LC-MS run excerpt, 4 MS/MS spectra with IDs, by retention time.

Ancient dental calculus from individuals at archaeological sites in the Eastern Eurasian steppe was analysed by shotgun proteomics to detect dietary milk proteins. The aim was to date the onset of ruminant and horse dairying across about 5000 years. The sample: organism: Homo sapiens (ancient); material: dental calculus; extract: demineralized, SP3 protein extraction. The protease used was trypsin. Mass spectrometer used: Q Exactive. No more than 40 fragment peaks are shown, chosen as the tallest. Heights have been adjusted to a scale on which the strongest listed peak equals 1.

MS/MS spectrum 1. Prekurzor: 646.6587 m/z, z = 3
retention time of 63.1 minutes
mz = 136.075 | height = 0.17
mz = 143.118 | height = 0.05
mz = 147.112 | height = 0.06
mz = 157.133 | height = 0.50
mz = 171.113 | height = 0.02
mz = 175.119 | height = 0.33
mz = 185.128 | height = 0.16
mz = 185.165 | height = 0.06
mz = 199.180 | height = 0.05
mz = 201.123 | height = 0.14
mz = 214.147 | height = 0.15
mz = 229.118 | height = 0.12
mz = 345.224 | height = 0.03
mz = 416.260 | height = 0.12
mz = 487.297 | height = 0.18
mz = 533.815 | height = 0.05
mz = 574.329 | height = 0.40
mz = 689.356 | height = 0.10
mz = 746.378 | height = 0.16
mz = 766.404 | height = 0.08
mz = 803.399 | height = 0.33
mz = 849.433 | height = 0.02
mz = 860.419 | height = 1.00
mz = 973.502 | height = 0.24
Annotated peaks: y1 (175.119), y3 (345.224), y4 (416.260), y5 (487.297), y6 (574.329), y7 (689.356), y8 (746.378), y9 (803.399), y10 (860.419), y11 (973.502), b2 (185.128), a2 (157.133), IG-28 internal (143.118), IG internal (171.113), IS internal (201.123)
Proposed sequence: AISSSDAFSVIGGGDSAAAVR
Confidence in the match: 0.99

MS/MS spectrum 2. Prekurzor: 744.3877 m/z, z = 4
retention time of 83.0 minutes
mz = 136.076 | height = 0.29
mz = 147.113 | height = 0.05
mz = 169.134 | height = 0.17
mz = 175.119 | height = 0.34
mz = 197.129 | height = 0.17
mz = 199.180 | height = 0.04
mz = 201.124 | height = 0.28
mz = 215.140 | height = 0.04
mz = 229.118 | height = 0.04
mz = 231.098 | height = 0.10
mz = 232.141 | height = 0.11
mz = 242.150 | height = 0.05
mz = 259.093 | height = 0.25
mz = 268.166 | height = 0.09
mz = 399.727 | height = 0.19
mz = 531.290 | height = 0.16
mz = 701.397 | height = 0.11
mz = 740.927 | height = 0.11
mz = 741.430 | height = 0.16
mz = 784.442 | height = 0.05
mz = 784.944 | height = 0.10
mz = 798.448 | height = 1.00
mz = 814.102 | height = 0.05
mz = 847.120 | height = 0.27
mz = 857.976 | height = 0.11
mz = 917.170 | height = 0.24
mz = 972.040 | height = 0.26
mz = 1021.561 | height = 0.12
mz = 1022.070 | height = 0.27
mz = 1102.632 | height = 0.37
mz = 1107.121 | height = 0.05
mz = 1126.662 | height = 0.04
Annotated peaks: y1 (175.119), y2 (232.141), y5 (531.290), y7 (701.397), y8 (798.448), y8(2+) (399.727), y11 (1126.662), y14(2+) (740.927), y15(2+) (784.442), y16(2+) (857.976), y18(2+) (972.040), y19(2+) (1021.561), b2 (259.093), a2 (231.098), DL-28 internal (201.124), DL internal (229.118), LQ internal (242.150), LPG internal (268.166), y14(2+) M+1 (741.430), y15(2+) M+1 (784.944), y19(2+) M+1 (1022.070)
Proposed sequence: EQ[Deamidated]LQDM[Oxidation]GLVDLFSPEKSKLPGIVAEGR via the M+1 peak
Confidence in the match: 0.85

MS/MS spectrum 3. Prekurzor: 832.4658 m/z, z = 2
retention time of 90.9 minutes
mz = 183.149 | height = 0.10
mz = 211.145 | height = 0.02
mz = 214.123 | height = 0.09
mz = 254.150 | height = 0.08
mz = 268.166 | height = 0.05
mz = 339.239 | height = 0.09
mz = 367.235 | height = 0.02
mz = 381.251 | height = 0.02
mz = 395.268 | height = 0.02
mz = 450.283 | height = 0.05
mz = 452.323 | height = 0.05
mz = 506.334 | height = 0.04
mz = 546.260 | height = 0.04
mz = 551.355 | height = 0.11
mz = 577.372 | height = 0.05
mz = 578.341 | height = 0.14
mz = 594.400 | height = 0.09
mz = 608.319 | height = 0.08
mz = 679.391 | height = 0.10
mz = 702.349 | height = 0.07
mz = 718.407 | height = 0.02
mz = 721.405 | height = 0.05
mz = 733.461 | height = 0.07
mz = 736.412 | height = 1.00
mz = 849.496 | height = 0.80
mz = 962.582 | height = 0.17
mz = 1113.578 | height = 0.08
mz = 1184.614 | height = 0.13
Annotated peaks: y3 (450.283), y4 (578.341), y5 (679.391), y6 (736.412), y7 (849.496), y8 (962.582), y9 (1113.578), y10 (1184.614), b3 (254.150), b4 (367.235), b6 (551.355), b7 (702.349), y6-18 (718.407), a4 (339.239), PL-28 internal (183.149), PL internal (211.145), GPL internal (268.166), GPLL internal (381.251), PLLA internal (395.268), PLLAC[Trioxidation] internal (546.260)
Proposed sequence: VGPLLAC[Trioxidation]IIGTQFRK
Confidence in the match: 0.90

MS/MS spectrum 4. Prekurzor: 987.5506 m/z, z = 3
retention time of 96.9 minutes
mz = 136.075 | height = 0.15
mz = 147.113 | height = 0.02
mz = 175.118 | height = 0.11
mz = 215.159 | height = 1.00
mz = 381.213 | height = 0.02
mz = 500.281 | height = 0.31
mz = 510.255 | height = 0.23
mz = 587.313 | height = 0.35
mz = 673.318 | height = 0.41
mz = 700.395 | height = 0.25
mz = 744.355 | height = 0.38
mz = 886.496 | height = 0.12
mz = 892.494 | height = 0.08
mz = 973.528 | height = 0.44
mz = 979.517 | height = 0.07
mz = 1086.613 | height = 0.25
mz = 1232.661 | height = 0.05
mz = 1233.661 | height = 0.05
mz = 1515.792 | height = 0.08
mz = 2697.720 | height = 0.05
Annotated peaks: y1 (175.118), y4 (500.281), y5 (587.313), y6 (700.395), y8 (886.496), y9 (973.528), y10 (1086.613), y15 (1515.792), b9 (892.494), b10 (979.517), b13 (1232.661), b13 M+1 (1233.661)
Proposed sequence: LGHAVDSIVSPGVIVSGGEVISSVLSPEVR via the M+1 peak
Confidence in the match: 0.90